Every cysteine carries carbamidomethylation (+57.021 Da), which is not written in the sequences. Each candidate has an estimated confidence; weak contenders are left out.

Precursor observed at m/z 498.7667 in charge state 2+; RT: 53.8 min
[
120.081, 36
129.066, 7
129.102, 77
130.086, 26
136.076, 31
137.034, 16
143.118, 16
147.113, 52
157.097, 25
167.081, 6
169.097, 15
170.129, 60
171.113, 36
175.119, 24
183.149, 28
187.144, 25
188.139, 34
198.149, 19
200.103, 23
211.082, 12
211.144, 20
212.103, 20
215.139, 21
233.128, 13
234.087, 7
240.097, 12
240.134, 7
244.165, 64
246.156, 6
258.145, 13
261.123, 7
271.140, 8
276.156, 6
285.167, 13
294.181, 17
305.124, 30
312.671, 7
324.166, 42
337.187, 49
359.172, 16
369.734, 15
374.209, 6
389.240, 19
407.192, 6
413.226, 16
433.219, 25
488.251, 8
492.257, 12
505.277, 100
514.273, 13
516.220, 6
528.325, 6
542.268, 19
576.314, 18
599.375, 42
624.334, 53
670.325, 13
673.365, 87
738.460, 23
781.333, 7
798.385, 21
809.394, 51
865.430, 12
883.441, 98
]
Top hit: IGH(ox)PAPNFK, 0.90
Theoretical neutral mass: 995.5189 Da | Precursor error: -0.0 ppm | Matched intensity: 46% | Bonds covered: 7 of 8 | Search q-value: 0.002 | Source protein: Peroxiredoxin-1 (PRDX1, Q06830) | Organism: Homo sapiens
Identified fragments:
147.113: y1
294.181: y2
505.277: y4
576.314: y5
673.365: y6
337.187: y6++
883.441: y8
171.113: b2
324.166: b3
492.257: b5
129.102: y1-H2O
130.086: y1-NH3
488.251: y4-NH3
809.394: y7-NH3
143.118: a2
359.172: int(PNF)
120.081: imm(F)

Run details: The specimen is from Homo sapiens. Conditions of this sample: strain: LX-2; material: hepatic stellate cells (live-cell labeling); comparison: 10 µM DP-PT probe versus no-probe control. Protein cleavage by trypsin. Fragmentation was carried out by HCD, with Q Exactive as the instrument.